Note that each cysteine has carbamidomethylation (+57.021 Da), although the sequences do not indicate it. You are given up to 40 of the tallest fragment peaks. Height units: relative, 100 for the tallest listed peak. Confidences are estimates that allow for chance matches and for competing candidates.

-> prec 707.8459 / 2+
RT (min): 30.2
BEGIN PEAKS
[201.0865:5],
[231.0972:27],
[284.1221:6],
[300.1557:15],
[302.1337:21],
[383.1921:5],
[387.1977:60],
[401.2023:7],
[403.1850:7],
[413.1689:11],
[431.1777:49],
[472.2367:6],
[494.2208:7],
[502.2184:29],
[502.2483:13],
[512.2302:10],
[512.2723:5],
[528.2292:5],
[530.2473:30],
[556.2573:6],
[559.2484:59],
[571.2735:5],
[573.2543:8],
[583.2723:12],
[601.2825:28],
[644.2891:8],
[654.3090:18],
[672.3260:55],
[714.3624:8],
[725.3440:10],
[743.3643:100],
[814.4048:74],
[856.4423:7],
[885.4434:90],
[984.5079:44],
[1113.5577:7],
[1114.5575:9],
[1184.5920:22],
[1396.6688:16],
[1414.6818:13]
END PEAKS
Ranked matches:
1) TEAEVAAALGDPDR (confidence 0.99)
PTMs: none
Calculated mass: 1413.6736 Da
Peak labels:
internal EA	201.0865
b2	231.0972
b3-H2O	284.1221
internal AEV	300.1557
b3	302.1337
internal LGDP	383.1921
y3	387.1977
a4	403.1850
b4-H2O	413.1689
b4	431.1777
y4	502.2184
a5	502.2483
b5-H2O	512.2302
b5	530.2473
y5	559.2484
b6-H2O	583.2723
b6	601.2825
b7-H2O	654.3090
b7	672.3260
b8-H2O	725.3440
b8	743.3643
y8	814.4048
b9	856.4423
y9	885.4434
y10	984.5079
y11	1113.5577
y11+i	1114.5575
y12	1184.5920
prec	1414.6818

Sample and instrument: Organism(s): Caulobacter vibrioides NA1000. Conditions of this sample: strain: NA1000; material: whole cells. Peptides were generated by digestion with trypsin. Recorded on timsTOF Pro.